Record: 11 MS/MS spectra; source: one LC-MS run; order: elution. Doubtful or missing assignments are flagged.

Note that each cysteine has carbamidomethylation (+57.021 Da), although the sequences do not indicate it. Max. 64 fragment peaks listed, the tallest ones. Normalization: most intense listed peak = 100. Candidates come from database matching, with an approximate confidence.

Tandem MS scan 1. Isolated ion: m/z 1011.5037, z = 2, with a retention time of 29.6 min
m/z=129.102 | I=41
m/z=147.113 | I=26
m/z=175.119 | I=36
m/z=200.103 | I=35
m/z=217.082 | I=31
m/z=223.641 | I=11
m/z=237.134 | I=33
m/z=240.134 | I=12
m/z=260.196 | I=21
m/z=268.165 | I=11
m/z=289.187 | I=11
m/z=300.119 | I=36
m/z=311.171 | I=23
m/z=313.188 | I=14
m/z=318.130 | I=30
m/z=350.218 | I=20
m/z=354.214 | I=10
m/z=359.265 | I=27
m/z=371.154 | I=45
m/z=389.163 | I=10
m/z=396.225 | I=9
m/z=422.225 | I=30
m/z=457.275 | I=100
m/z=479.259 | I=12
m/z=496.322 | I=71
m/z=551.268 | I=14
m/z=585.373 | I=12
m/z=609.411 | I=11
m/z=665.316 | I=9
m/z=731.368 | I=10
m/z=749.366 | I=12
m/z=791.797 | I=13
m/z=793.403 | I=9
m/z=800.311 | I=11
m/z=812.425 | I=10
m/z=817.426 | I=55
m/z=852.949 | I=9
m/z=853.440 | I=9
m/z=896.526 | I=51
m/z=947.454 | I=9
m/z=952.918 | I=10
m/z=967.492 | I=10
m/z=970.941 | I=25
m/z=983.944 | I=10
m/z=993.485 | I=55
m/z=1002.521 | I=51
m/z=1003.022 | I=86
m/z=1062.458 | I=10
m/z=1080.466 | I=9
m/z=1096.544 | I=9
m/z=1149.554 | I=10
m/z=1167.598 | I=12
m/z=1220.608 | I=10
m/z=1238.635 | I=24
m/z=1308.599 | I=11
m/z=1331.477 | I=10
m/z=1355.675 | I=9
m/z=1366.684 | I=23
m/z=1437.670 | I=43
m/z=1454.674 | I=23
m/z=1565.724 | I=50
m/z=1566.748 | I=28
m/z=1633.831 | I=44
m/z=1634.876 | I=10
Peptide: SETAPVAQAASTATEKPAAAK plus a sodium ion in place of a proton (+21.982 Da), site not determined
Assignment confidence: 0.90
From protein: Histone H1.1 (H1-1, P43275)
Location: 2-22
Precursor neutral mass: 2020.993 Da
Assignments: 147.113 -> y1 | 289.187 -> y3 | 457.275 -> y5 | 585.373 -> y6 | 1096.544 -> y11 | 1167.598 -> y12 | 1238.635 -> y13 | 1366.684 -> y14 | 1633.831 -> y17 | 817.426 -> y17++ | 852.949 -> y18++ | 217.082 -> b2 | 318.130 -> b3 | 389.163 -> b4 | 1437.670 -> b15 | 1565.724 -> b16 | 129.102 -> y1-H2O | 1220.608 -> y13-H2O | 300.119 -> b3-H2O | 371.154 -> b4-H2O | 1002.521 -> parent-H2O++ | 200.103 -> int AQ | 240.134 -> int PAA | 268.165 -> int APV | 311.171 -> int PAAA | 396.225 -> int PVAQ | 1003.022 -> parent-H2O++ isotope

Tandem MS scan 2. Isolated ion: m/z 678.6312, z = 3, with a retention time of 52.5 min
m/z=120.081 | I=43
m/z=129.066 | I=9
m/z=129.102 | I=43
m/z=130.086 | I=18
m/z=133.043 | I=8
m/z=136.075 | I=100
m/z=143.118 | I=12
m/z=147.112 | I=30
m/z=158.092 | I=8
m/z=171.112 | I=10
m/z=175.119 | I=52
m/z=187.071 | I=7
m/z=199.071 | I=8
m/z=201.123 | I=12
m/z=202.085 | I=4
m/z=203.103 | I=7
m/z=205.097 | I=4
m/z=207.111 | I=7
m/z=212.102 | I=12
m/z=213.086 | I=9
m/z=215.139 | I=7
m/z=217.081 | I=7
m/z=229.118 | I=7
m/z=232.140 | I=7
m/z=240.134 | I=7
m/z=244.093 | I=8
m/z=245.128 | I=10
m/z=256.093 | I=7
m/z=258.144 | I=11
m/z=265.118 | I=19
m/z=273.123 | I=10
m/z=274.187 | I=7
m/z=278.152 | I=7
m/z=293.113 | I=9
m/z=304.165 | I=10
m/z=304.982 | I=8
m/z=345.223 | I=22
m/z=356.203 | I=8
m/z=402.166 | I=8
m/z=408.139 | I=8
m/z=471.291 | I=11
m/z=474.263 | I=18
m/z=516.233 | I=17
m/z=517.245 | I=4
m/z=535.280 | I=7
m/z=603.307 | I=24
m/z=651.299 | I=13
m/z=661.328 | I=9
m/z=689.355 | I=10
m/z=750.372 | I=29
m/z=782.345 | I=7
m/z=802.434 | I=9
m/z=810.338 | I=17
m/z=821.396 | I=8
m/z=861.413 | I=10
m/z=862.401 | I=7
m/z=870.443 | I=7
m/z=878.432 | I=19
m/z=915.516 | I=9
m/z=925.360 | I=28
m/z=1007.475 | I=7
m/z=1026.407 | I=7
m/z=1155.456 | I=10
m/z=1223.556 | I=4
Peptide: RAQCYMDTEQFEEAVR isolated at M+1
Assignment confidence: 0.99
Bonds covered: 12 of 15
From protein: DnaJ homolog subfamily C member 7 (Dnajc7, Q9QYI3)
Location: 334-349
Precursor neutral mass: 2032.872 Da (M+1 peak)
Assignments: 175.119 -> y1 | 274.187 -> y2 | 345.223 -> y3 | 474.263 -> y4 | 603.307 -> y5 | 750.372 -> y6 | 878.432 -> y7 | 1007.475 -> y8 | 1223.556 -> y10 | 356.203 -> b3 | 516.233 -> b4 | 810.338 -> b6 | 925.360 -> b7 | 1026.407 -> b8 | 1155.456 -> b9 | 158.092 -> y1-NH3 | 861.413 -> y7-NH3 | 782.345 -> a6 | 143.118 -> int AV-CO | 171.112 -> int AV | 199.071 -> int DT-H2O | 217.081 -> int DT | 120.081 -> imm. F | 133.043 -> imm. C(cam) | 136.075 -> imm. Y

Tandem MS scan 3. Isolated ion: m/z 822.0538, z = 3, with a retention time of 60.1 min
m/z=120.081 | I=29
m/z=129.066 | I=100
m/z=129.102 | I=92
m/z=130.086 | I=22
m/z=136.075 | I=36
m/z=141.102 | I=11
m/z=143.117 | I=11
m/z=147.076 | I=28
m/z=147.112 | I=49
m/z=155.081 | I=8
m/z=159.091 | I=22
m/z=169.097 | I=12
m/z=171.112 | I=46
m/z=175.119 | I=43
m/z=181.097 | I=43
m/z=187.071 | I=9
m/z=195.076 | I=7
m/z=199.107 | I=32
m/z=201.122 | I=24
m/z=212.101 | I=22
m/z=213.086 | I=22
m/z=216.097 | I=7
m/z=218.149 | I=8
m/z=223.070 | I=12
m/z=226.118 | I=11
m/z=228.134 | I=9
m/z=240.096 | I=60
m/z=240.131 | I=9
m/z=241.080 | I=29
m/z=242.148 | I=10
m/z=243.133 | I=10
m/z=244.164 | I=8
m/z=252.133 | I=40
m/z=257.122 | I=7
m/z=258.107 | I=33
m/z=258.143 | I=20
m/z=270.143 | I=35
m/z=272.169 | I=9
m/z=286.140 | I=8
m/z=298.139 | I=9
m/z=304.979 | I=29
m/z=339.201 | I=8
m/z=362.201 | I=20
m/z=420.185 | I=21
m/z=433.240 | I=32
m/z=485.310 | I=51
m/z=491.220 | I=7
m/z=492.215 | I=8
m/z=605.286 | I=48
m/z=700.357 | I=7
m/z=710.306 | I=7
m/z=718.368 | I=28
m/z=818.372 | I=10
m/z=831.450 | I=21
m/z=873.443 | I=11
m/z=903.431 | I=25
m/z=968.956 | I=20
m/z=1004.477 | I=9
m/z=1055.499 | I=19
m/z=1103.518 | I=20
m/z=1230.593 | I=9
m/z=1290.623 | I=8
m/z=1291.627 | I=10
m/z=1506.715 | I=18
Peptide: EQPTAMGLESEDTDKLLGDASQK isolated at M+1
Assignment confidence: 0.99
Bonds covered: 12 of 22
From protein: mRNA-decapping enzyme 1A (Dcp1a, Q91YD3)
Location: 250-272
Precursor neutral mass: 2463.140 Da (M+1 peak)
Assignments: 147.112 -> y1 | 362.201 -> y3 | 433.240 -> y4 | 605.286 -> y6 | 718.368 -> y7 | 831.450 -> y8 | 1506.715 -> y14 | 818.372 -> y15++ | 903.431 -> y17++ | 968.956 -> y18++ | 1004.477 -> y19++ | 1103.518 -> y21++ | 258.107 -> b2 | 129.102 -> y1-H2O | 130.086 -> y1-NH3 | 258.143 -> y2-NH3 | 700.357 -> y7-H2O | 240.096 -> b2-H2O | 241.080 -> b2-NH3 | 252.133 -> int PTA-H2O | 270.143 -> int PTA | 286.140 -> int LGD

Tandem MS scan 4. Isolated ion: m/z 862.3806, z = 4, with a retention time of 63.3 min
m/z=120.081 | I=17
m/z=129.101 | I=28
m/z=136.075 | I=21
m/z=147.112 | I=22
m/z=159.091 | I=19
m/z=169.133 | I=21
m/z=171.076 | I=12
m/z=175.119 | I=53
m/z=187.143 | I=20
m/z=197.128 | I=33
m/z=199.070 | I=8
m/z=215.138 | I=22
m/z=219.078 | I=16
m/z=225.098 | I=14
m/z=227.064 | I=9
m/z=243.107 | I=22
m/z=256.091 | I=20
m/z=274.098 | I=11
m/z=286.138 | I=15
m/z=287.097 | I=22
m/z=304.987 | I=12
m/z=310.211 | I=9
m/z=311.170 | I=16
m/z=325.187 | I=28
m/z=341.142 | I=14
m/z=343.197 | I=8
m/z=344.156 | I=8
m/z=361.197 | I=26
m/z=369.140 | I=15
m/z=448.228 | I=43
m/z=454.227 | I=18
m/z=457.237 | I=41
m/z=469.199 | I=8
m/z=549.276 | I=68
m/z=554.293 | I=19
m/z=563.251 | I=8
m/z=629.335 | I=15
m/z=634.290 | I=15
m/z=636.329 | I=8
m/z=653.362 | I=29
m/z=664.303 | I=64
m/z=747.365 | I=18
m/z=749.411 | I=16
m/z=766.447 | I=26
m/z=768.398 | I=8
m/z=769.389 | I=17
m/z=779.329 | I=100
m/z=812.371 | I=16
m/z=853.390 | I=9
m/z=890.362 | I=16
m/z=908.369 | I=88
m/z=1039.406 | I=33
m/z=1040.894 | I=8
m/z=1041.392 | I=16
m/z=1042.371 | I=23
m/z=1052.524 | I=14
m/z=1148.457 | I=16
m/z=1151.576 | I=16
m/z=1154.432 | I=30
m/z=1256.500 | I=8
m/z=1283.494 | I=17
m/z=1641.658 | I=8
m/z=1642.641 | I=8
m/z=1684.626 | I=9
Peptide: ITQNPVIN(+0.98)GNVTLSDGHSNAEEDMEDDTSWR isolated at M+1
Assignment confidence: 0.60
Competing matches: ITQNPVINGN(+0.98)VTLSDGHSNAEEDMEDDTSWR isolated at M+1, 0.20
From protein: Ubiquitin carboxyl-terminal hydrolase 7 (Usp7, Q6A4J8)
Location: 37-67
Precursor neutral mass: 3445.493 Da (M+1 peak)
Assignments (first sequence): 175.119 -> y1 | 361.197 -> y2 | 448.228 -> y3 | 549.276 -> y4 | 664.303 -> y5 | 779.329 -> y6 | 908.369 -> y7 | 1039.406 -> y8 | 1154.432 -> y9 | 1283.494 -> y10 | 1684.626 -> y14 | 1040.894 -> y18++ | 215.138 -> b2 | 343.197 -> b3 | 457.237 -> b4 | 554.293 -> b5 | 653.362 -> b6 | 766.447 -> b7 | 1052.524 -> b10 | 890.362 -> y7-H2O | 197.128 -> b2-H2O | 325.187 -> b3-H2O | 636.329 -> b6-NH3 | 749.411 -> b7-NH3 | 187.143 -> a2 | 225.098 -> int HS | 243.107 -> int QN | 286.138 -> int IN(+0.98)G | 287.097 -> int N(+0.98)GN | 310.211 -> int PVI | 311.170 -> int NPV | 344.156 -> int TQN | 159.091 -> imm. W | 1041.392 -> y18++ isotope

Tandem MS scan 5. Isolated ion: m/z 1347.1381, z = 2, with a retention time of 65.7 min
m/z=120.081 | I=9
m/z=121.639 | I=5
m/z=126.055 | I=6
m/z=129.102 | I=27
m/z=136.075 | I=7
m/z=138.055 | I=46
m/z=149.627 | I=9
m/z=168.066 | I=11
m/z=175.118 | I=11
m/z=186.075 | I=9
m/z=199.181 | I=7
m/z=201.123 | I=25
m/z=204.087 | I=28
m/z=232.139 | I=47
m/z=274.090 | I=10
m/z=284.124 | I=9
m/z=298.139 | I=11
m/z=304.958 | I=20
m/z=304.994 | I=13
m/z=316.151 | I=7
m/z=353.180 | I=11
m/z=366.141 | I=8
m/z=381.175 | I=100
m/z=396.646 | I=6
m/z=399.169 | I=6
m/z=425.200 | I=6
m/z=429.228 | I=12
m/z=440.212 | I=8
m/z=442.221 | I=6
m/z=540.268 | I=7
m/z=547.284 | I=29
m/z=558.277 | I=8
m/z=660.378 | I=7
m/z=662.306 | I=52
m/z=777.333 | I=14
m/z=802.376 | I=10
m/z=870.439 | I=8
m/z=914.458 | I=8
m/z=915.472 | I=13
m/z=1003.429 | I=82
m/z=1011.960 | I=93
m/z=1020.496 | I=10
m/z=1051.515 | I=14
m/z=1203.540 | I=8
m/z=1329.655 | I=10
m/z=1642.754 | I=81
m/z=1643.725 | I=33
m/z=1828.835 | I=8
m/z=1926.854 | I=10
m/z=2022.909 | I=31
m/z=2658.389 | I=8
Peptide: LLDSLEPPGEPGPSTSIPEN(+0.98)DTVDGR
Assignment confidence: 0.85
Mass error: -3.7 ppm
Bonds covered: 10 of 25
From protein: TFG protein (Tfg, Q9Z1A1)
Location: 119-144
Precursor neutral mass: 2692.262 Da
Assignments: 175.118 -> y1 | 232.139 -> y2 | 547.284 -> y5 | 662.306 -> y6 | 777.333 -> y7 | 1003.429 -> y9 | 1203.540 -> y11 | 1642.754 -> y16 | 2022.909 -> y20 | 1011.960 -> y20++ | 429.228 -> b4 | 1051.515 -> b10 | 199.181 -> a2 | 201.123 -> int SL | 284.124 -> int PGE | 298.139 -> int LDS-H2O | 316.151 -> int LDS | 381.175 -> int EPPG | 440.212 -> int PGPST

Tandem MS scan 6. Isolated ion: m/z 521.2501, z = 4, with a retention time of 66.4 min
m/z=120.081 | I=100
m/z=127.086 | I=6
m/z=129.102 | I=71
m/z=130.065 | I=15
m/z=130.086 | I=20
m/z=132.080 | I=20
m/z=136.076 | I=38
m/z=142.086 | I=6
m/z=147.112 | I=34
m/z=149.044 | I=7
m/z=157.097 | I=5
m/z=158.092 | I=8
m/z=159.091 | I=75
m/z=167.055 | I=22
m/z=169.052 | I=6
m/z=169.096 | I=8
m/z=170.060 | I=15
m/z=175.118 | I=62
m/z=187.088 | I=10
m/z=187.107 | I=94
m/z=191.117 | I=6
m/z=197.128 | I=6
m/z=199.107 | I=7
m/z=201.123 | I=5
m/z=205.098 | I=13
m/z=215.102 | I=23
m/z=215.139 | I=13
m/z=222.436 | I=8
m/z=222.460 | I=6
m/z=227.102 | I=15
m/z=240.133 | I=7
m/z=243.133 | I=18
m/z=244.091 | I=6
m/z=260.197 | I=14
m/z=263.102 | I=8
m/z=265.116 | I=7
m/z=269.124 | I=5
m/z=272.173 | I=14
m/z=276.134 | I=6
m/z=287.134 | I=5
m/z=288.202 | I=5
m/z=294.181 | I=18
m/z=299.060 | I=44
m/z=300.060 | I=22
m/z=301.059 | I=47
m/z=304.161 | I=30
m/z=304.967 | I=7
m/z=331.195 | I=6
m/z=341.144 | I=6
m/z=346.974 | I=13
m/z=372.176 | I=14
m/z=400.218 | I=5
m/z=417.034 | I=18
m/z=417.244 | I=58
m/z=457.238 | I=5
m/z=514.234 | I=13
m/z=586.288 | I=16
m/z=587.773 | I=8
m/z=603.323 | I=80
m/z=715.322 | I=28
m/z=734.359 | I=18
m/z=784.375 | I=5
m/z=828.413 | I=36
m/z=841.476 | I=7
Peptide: KGEKDPENEFATMWIER isolated at M+2
Assignment confidence: 0.99
Bonds covered: 8 of 16
From protein: Dedicator of cytokinesis protein 5 (Dock5, B2RY04)
Location: 1470-1486
Precursor neutral mass: 2080.971 Da (M+2 peak)
Assignments: 175.118 -> y1 | 304.161 -> y2 | 417.244 -> y3 | 603.323 -> y4 | 734.359 -> y5 | 784.375 -> b7 | 514.234 -> b9++ | 587.773 -> b10++ | 158.092 -> y1-NH3 | 287.134 -> y2-NH3 | 400.218 -> y3-NH3 | 586.288 -> y4-NH3 | 169.096 -> b2-NH3 | 341.144 -> int PEN | 120.081 -> imm. F | 159.091 -> imm. W

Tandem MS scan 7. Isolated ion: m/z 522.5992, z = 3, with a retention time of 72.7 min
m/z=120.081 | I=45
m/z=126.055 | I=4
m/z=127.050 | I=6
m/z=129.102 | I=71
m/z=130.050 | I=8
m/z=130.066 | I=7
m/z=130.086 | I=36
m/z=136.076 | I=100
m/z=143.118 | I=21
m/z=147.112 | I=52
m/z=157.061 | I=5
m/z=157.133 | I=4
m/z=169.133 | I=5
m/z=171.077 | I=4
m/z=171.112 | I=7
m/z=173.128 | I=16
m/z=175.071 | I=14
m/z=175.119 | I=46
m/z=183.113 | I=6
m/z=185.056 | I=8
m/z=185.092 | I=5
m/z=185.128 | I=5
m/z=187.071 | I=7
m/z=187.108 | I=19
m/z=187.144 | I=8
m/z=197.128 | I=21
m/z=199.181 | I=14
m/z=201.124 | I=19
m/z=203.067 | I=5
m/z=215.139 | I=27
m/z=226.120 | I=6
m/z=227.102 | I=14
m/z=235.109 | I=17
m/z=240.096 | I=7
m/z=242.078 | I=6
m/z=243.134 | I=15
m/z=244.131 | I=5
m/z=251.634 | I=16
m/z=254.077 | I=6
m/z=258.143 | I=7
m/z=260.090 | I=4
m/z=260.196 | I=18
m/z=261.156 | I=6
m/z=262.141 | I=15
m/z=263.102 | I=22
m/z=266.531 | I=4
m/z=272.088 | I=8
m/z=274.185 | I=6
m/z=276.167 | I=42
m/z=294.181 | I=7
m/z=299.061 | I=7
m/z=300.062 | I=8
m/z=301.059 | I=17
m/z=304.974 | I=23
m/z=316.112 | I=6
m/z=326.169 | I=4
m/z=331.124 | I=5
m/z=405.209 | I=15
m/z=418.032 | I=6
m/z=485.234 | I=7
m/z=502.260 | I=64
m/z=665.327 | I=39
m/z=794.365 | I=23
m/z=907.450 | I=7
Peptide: GSDALTLLEYPETR isolated at M+1
Assignment confidence: 0.99
Bonds covered: 9 of 13
From protein: CDK5 regulatory subunit-associated protein 3 (Cdk5rap3, Q99LM2)
Location: 334-347
Precursor neutral mass: 1564.776 Da (M+1 peak)
Assignments: 175.119 -> y1 | 276.167 -> y2 | 405.209 -> y3 | 502.260 -> y4 | 251.634 -> y4++ | 665.327 -> y5 | 794.365 -> y6 | 907.450 -> y7 | 260.090 -> b3 | 331.124 -> b4 | 485.234 -> y4-NH3 | 127.050 -> b2-H2O | 242.078 -> b3-H2O | 136.076 -> imm. Y

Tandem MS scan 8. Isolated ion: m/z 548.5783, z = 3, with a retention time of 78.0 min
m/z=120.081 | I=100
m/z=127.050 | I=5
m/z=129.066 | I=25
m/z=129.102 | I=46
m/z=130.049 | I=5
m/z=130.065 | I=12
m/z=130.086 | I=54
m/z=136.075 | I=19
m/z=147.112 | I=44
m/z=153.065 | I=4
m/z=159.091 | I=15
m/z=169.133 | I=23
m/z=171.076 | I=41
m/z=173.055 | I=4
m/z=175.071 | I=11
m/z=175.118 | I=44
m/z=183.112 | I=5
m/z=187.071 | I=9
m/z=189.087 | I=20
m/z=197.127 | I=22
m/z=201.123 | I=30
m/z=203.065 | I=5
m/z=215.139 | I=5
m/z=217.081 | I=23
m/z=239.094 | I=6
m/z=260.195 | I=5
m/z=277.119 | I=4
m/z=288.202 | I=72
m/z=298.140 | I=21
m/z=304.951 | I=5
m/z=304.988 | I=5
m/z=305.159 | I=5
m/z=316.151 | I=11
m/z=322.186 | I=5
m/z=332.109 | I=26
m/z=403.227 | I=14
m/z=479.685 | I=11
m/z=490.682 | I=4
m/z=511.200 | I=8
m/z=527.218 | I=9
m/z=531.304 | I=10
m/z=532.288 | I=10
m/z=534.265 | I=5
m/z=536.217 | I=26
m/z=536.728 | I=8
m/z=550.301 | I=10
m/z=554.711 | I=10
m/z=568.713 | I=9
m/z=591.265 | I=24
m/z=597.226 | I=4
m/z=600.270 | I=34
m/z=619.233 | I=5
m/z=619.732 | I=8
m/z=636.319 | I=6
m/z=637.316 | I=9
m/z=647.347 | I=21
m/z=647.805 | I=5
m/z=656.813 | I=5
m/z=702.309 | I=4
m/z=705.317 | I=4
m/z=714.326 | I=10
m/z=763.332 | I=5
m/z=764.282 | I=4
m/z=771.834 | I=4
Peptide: TDDIPVWDQEFLK plus a calcium ion in place of two protons (+37.947 Da), site not determined
Assignment confidence: 0.90
From protein: S-phase kinase-associated protein 1 (Skp1, Q9WTX5)
Location: 82-94
Precursor neutral mass: 1642.713 Da
Assignments: 147.112 -> y1 | 260.195 -> y2 | 600.270 -> y9++ | 656.813 -> y10++ | 714.326 -> y11++ | 771.834 -> y12++ | 217.081 -> b2 | 332.109 -> b3 | 129.102 -> y1-H2O | 130.086 -> y1-NH3 | 591.265 -> y9-H2O++ | 647.805 -> y10-H2O++ | 705.317 -> y11-H2O++ | 763.332 -> y12-NH3++ | 189.087 -> a2 | 120.081 -> imm. F | 159.091 -> imm. W

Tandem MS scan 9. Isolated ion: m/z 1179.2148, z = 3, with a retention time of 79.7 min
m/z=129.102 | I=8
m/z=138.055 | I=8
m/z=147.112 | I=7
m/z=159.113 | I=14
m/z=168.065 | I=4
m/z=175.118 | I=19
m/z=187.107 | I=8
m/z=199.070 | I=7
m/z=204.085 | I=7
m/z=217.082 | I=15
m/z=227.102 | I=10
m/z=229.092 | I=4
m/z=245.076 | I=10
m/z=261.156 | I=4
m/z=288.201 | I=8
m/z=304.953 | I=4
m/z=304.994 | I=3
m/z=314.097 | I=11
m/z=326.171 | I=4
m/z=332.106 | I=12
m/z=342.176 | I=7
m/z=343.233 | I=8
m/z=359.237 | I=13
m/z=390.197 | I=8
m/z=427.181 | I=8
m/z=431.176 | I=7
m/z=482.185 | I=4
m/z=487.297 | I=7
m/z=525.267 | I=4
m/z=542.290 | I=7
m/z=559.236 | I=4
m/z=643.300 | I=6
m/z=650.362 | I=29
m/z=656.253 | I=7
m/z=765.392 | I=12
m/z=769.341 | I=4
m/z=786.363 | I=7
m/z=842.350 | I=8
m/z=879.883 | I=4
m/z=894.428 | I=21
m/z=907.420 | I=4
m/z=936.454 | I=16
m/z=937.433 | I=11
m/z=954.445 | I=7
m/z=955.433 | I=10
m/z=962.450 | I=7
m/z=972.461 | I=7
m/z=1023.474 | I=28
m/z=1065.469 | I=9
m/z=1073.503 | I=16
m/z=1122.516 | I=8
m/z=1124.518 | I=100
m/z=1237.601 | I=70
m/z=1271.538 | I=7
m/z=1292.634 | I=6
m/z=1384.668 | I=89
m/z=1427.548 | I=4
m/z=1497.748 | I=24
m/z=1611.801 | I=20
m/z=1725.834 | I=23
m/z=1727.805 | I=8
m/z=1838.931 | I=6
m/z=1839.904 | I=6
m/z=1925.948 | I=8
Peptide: HRDEVVAEHPDASGEEIEELLGSQWSMLNEK isolated at M+1
Assignment confidence: 0.90
Bonds covered: 10 of 30
From protein: Histone-lysine N-methyltransferase NSD2 (Nsd2, Q8BVE8)
Location: 467-497
Precursor neutral mass: 3534.623 Da (M+1 peak)
Assignments: 147.112 -> y1 | 390.197 -> y3 | 907.420 -> y7 | 1122.516 -> y9 | 1292.634 -> y11 | 936.454 -> b8 | 1073.503 -> b9 | 643.300 -> b11++ | 879.883 -> b16++ | 1065.469 -> b19++ | 129.102 -> y1-H2O

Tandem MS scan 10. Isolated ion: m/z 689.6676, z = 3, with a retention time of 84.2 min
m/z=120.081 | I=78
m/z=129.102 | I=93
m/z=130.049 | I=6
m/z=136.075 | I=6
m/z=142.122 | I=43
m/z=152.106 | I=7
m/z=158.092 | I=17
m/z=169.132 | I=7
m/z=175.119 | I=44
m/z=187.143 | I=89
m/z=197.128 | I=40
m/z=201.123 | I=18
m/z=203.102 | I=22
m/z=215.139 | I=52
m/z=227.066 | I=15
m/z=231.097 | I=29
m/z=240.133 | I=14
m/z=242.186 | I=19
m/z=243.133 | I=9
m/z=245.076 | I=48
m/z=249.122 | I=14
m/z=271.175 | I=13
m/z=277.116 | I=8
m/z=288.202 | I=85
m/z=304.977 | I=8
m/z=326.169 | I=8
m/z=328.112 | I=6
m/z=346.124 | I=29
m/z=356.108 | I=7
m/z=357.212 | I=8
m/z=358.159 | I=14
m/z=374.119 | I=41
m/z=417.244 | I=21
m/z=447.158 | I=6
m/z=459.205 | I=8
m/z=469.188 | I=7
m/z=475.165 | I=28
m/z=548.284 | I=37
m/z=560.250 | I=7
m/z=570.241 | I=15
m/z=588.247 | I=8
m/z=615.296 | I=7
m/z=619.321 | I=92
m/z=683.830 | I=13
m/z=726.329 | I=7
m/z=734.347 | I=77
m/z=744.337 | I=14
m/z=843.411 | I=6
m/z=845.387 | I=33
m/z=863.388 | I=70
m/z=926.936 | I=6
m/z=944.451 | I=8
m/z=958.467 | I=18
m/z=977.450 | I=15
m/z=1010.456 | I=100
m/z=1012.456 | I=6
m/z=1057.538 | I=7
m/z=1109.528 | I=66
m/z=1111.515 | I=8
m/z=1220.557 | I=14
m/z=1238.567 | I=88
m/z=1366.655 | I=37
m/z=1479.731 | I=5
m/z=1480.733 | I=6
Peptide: ITEDELKEVFEDAMEIR
Assignment confidence: 0.99
Mass error: -3.3 ppm
Bonds covered: 15 of 16
From protein: Nucleolin (Ncl, P09405)
Location: 406-422
Precursor neutral mass: 2065.981 Da
Cleavage: one end was not made by the enzyme
Assignments: 175.119 -> y1 | 288.202 -> y2 | 417.244 -> y3 | 548.284 -> y4 | 619.321 -> y5 | 734.347 -> y6 | 863.388 -> y7 | 1010.456 -> y8 | 1109.528 -> y9 | 1238.567 -> y10 | 1366.655 -> y11 | 683.830 -> y11++ | 1479.731 -> y12 | 926.936 -> y15++ | 977.450 -> y16++ | 215.139 -> b2 | 459.205 -> b4 | 588.247 -> b5 | 958.467 -> b8 | 1057.538 -> b9 | 158.092 -> y1-NH3 | 271.175 -> y2-NH3 | 845.387 -> y7-H2O | 1220.557 -> y10-H2O | 197.128 -> b2-H2O | 326.169 -> b3-H2O | 570.241 -> b5-H2O | 187.143 -> a2 | 560.250 -> a5 | 203.102 -> int TE-CO | 227.066 -> int ED-H2O | 231.097 -> int TE | 242.186 -> int LK | 243.133 -> int EL | 245.076 -> int ED | 249.122 -> int FE-CO | 277.116 -> int FE | 328.112 -> int TED-H2O | 346.124 -> int TED | 356.108 -> int EDE-H2O | 357.212 -> int KEV | 358.159 -> int DEL | 374.119 -> int EDE | 475.165 -> int TEDE | 120.081 -> imm. F | 1480.733 -> y12 isotope

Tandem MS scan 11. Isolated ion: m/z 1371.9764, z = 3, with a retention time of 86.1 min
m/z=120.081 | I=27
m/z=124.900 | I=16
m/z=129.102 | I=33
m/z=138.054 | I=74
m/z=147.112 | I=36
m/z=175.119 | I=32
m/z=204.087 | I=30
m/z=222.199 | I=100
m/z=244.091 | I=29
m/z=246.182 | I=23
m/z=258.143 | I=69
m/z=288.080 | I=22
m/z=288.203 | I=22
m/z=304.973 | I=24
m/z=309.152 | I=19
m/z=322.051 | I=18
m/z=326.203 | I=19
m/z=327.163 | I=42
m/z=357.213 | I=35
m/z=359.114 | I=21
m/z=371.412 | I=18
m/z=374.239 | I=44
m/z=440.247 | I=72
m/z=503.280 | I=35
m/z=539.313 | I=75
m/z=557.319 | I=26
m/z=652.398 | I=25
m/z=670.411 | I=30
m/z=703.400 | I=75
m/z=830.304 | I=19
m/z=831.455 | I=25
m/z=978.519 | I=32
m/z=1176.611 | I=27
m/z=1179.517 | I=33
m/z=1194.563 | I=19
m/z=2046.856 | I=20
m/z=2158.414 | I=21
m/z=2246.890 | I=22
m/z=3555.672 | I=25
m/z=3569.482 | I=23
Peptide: SGLVSIIIGAEDEDFENELEANSEDQNSQFQSLEQVK isolated at M+2
Assignment confidence: 0.80
Precursor neutral mass: 4112.907 Da (M+2 peak)
Assignments: 147.112 -> y1 | 246.182 -> y2 | 374.239 -> y3 | 503.280 -> y4 | 703.400 -> y6 | 831.455 -> y7 | 978.519 -> y8 | 258.143 -> b3 | 357.213 -> b4 | 557.319 -> b6 | 670.411 -> b7 | 129.102 -> y1-H2O | 539.313 -> b6-H2O | 652.398 -> b7-H2O | 244.091 -> int EN | 120.081 -> imm. F

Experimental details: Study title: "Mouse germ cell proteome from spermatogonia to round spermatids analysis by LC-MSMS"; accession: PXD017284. This one is from Mus musculus. Lysis in urea/thiourea/SDS buffer, DTT reduction, IAM alkylation, trypsin digestion; high-pH reversed-phase fractionation into five fractions; Ultimate 3000 nanoLC with Q Exactive HF data-dependent MS/MS. The sample: material: male germ cells; fraction: fraction 1. Digested with trypsin. Precursors were fragmented using HCD; instrument: Q Exactive HF.